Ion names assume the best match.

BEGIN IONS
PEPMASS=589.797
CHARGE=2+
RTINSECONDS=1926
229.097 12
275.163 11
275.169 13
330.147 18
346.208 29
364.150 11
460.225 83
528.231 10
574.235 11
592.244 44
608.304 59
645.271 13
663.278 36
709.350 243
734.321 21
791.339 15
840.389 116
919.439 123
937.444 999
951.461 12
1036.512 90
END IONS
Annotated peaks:
275.169	y3
330.147	PMT internal
346.208	y4
364.150	TFD internal
460.225	y9-H2O²⁺
592.244	PMTFD internal
608.304	y6
663.278	PMTFDA internal
709.350	y7
840.389	y8
919.439	y9-H2O
937.444	y9
1036.512	y10
Assignment: AAVPMTFDAAGK, secure
Modified residues: none
Chemical formula: C52H83N13O16S
Calculated mass: 1177.5801 Da
Matched intensity: 95%
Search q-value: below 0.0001
Neutral mass: 1177.579 Da
Residues whose order the peaks leave open: F7-D8, A10-K12

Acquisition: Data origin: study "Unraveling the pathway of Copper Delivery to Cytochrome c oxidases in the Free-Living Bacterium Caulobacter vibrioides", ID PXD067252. The origin of the sample is Caulobacter vibrioides NA1000. Experimental condition: strain: NA1000; material: whole cells. The sample was digested using trypsin. Spectra were acquired on timsTOF Pro.